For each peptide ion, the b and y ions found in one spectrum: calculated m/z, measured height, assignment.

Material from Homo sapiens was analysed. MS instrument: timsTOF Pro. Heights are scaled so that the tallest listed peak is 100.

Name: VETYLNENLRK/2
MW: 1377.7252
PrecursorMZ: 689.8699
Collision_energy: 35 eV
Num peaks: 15
229.118 25 b_2
303.214 13 y_2
330.166 37 b_3
416.298 53 y_3
493.229 49 b_4
530.341 45 y_4
606.313 55 b_5
659.383 52 y_5
773.426 52 y_6
886.510 100 y_7
963.442 29 b_8
1049.574 25 y_8
1076.526 11 b_9
1150.621 54 y_9
1279.664 39 y_10

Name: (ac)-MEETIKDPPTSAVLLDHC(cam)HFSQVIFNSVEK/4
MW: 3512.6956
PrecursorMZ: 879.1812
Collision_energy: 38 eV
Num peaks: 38
276.155 35 y_2
303.101 52 b_2
418.729 18 y_7(2+)
432.144 40 b_3
445.202 20 b_7(2+)
462.256 33 y_4
493.729 15 b_8(2+)
533.191 35 b_4
542.255 26 b_9(2+)
576.299 40 y_5
592.779 67 b_10(2+)
646.275 24 b_5
649.343 29 y_11(2+)
721.348 8 b_13(2+)
723.367 84 y_6
774.370 37 b_6
797.888 35 y_13(2+)
836.451 100 y_7
866.417 33 y_14(2+)
889.397 28 b_7
923.931 19 y_15(2+)
935.520 16 y_8
980.473 22 y_16(2+)
986.450 24 b_8
1037.015 26 y_17(2+)
1040.490 24 b_18(2+)
1086.549 36 y_18(2+)
1109.019 39 b_19(2+)
1122.068 7 y_19(2+)
1150.610 22 y_10
1165.583 34 y_20(2+)
1184.550 7 b_10
1216.107 29 y_21(2+)
1226.070 46 b_21(2+)
1264.634 7 y_22(2+)
1313.160 33 y_23(2+)
1339.633 29 b_23(2+)
1342.620 18 b_12

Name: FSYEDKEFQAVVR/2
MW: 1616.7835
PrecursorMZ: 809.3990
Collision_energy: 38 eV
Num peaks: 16
274.187 20 y_2
373.256 17 y_3
398.171 34 b_3
444.293 32 y_4
527.214 46 b_4
572.352 43 y_5
642.241 57 b_5
719.420 77 y_6
770.336 15 b_6
848.462 98 y_7
899.378 100 b_7
976.557 45 y_8
1091.584 69 y_9
1174.505 15 b_9
1220.627 58 y_10
1383.690 17 y_11

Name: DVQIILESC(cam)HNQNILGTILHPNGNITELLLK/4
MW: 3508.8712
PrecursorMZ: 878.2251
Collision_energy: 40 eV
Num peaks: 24
215.103 25 b_2
260.197 19 y_2
343.161 58 b_3
373.281 3 y_3
456.245 100 b_4
486.365 16 y_4
569.329 26 b_5
606.353 26 y_11(2+)
615.408 13 y_5
674.883 16 y_12(2+)
682.413 8 b_6
719.343 17 b_12(2+)
731.425 25 y_13(2+)
776.365 26 b_13(2+)
811.456 5 b_7
832.907 17 b_14(2+)
838.491 18 y_15(2+)
867.001 27 y_16(2+)
889.449 10 b_15(2+)
898.488 8 b_8
923.543 16 y_17(2+)
980.086 12 y_18(2+)
1158.158 12 y_21(2+)
1211.699 4 y_11

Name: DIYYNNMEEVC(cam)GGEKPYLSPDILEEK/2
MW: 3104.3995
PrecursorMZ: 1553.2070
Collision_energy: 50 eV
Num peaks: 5
518.282 40 y_4
631.366 32 y_5
914.371 51 b_7
1043.562 100 y_9
1172.456 34 b_9

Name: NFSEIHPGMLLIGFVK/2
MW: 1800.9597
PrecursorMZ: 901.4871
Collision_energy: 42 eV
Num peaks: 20
262.119 55 b_2
349.151 70 b_3
393.250 85 y_3
450.271 26 y_4
478.193 100 b_4
563.355 49 y_5
591.277 60 b_5
676.439 12 y_6
728.336 93 b_6
789.523 26 y_7
882.410 51 b_8
920.564 37 y_8
977.585 24 y_9
1013.451 12 b_9
1074.638 89 y_10
1126.535 52 b_10
1211.697 12 y_11
1239.619 25 b_11
1352.703 13 b_12
1409.725 61 b_13

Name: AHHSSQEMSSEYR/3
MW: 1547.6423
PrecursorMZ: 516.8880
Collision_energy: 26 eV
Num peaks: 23
209.103 10 b_2
260.617 10 b_5(2+)
321.148 4 y_5(2+)
324.646 20 b_6(2+)
338.182 17 y_2
346.162 12 b_3
386.668 10 y_6(2+)
389.167 17 b_7(2+)
433.194 16 b_4
451.190 4 y_7(2+)
454.688 3 b_8(2+)
467.225 11 y_3
498.204 7 b_9(2+)
515.219 6 y_8(2+)
520.226 10 b_5
554.257 23 y_4
606.241 3 b_11(2+)
641.289 100 y_5
648.285 9 b_6
772.329 14 y_6
777.327 16 b_7
901.372 10 y_7
908.368 7 b_8

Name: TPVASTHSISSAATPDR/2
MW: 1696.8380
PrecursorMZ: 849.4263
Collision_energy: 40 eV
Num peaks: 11
298.176 22 b_3
369.213 100 b_4
557.293 96 b_6
559.283 26 y_5
630.321 42 y_6
694.352 46 b_7
717.353 44 y_7
804.385 92 y_8
1004.501 20 y_10
1141.560 90 y_11
1242.607 80 y_12

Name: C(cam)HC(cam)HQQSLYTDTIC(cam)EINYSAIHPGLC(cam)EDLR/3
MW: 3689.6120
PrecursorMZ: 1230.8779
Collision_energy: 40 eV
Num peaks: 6
288.203 100 y_2
362.126 32 b_5(2+)
959.461 42 y_8
1023.972 69 y_17(2+)
1214.483 15 b_9
1280.642 42 y_11

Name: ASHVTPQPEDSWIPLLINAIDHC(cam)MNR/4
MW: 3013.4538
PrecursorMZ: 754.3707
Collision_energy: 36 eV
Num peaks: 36
296.135 83 b_3
297.156 56 b_6(2+)
361.185 54 b_7(2+)
395.204 34 b_4
409.711 70 b_8(2+)
416.663 47 y_6(2+)
420.202 21 y_3
474.233 30 b_9(2+)
496.251 100 b_5
565.745 56 y_9(2+)
575.262 68 b_11(2+)
593.304 50 b_6
622.287 39 y_10(2+)
668.302 20 b_12(2+)
678.829 50 y_11(2+)
717.292 43 y_5
721.363 50 b_7
724.844 62 b_13(2+)
735.371 70 y_12(2+)
783.898 68 y_13(2+)
832.319 10 y_6
840.440 57 y_14(2+)
886.454 13 b_16(2+)
933.479 93 y_15(2+)
945.403 67 y_7
947.458 57 b_9
976.995 29 y_16(2+)
1000.018 10 b_18(2+)
1016.440 10 y_8
1062.485 11 b_10
1130.483 56 y_9
1147.556 10 y_19(2+)
1149.517 21 b_11
1243.567 41 y_10
1335.596 22 b_12
1356.651 10 y_11

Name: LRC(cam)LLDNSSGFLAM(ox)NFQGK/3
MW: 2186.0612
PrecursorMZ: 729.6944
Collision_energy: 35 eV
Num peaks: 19
204.134 50 y_2
406.192 24 y_7(2+)
479.261 100 y_4
536.268 7 y_9(2+)
543.307 6 b_4
632.311 13 b_11(2+)
708.832 13 y_13(2+)
766.346 77 y_14(2+)
771.418 37 b_6
811.377 25 y_7
822.888 68 y_15(2+)
879.430 48 y_16(2+)
924.461 37 y_8
928.445 6 b_16(2+)
959.445 52 y_17(2+)
972.493 17 b_8
992.474 20 b_17(2+)
1116.547 24 b_10
1128.551 14 y_10